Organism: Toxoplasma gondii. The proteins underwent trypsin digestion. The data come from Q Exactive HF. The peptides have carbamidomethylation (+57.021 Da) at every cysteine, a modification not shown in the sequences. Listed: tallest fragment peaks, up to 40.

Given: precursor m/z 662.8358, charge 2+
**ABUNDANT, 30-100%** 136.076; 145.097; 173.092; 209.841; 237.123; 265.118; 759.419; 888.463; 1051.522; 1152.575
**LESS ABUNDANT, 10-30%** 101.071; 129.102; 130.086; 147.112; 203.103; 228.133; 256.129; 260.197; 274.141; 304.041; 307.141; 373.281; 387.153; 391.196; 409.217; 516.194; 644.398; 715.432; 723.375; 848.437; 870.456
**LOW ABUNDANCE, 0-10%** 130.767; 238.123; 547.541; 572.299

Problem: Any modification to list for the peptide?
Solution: Negative.

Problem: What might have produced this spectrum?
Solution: TATYEDGDVIIK
Est. probability: 0.99
Close rivals: none

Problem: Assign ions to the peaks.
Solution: y1-H2O+ at 129.102, y1-NH3+ at 130.086, Y immonium at 136.076, a2+ at 145.097, y1+ at 147.112, b2+ at 173.092, internal TY-CO at 237.123, b3-H2O+ at 256.129, y2+ at 260.197, internal TY at 265.118, b3+ at 274.141, y3+ at 373.281, internal DGDV at 387.153, y6+ at 644.398, y7+ at 759.419, y8-H2O+ at 870.456, y8+ at 888.463, y9+ at 1051.522, y10+ at 1152.575

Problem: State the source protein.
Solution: cAMP-dependent protein kinase regulatory subunit (TGME49_242070, A0A125YLM6), residues 275 to 286.

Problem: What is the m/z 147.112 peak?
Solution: The ion at m/z 147.112 is y1+, corresponding to the last residue (K), charge 1+.